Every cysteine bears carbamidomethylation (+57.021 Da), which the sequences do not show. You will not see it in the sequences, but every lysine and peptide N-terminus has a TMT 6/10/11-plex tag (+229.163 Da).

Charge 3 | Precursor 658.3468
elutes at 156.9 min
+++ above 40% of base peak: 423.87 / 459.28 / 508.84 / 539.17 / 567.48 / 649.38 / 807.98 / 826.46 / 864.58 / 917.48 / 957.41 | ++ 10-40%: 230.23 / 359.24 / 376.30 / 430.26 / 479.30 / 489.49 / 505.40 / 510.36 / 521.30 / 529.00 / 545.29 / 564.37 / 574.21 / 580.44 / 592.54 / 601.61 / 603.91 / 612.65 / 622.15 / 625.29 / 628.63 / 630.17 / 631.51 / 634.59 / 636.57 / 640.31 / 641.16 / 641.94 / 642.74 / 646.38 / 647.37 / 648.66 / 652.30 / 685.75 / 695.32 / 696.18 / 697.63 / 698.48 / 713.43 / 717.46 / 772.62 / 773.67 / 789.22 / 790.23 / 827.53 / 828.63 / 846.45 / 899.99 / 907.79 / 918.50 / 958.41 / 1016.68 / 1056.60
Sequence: GSFPVEAVMMQHAIAR
Posterior probability: 0.99
Next best: none in contention
Chemical formula: C84[13C]4H142N23[15N]O23S2
Calculated monoisotopic mass: 1972.0226 Da
Backbone bonds with an ion: 12 of 15
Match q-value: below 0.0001
Source protein: Pyruvate kinase PKLR (Pklr, P12928)
Position in protein: 411-426
Peak identities: 359.24 = y3; 430.26 = y4; 479.30 = y8++; 508.84 = b8++; 521.30 = b3; 529.00 = y9++; 564.37 = y10++; 567.48 = y5; 640.31 = b10++; 652.30 = parent-H2O+++; 695.32 = y6; 696.18 = y6 isotope; 717.46 = b5; 772.62 = b12++; 807.98 = b13++; 826.46 = y7; 827.53 = y7 isotope; 846.45 = b6; 864.58 = b14++; 899.99 = b15++; 917.48 = b7; 918.50 = b7 isotope; 957.41 = y8; 958.41 = y8 isotope; 1016.68 = b8; 1056.60 = y9

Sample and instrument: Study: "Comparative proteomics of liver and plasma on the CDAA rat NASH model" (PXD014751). The sample was taken from Rattus norvegicus. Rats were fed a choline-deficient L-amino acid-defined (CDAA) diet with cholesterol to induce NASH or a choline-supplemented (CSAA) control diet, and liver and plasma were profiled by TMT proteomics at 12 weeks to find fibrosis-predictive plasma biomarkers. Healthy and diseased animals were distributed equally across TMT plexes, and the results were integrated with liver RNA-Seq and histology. The sample: strain: Han Wistar (RjHan:WI); time: 12 weeks on diet; diet: CDAA and CSAA animals mixed in one TMT plex. The digestion used trypsin. Spectra from Orbitrap Fusion Lumos, fragmentation method CID. Low-resolution MS/MS; allow 0.5 m/z on fragment masses.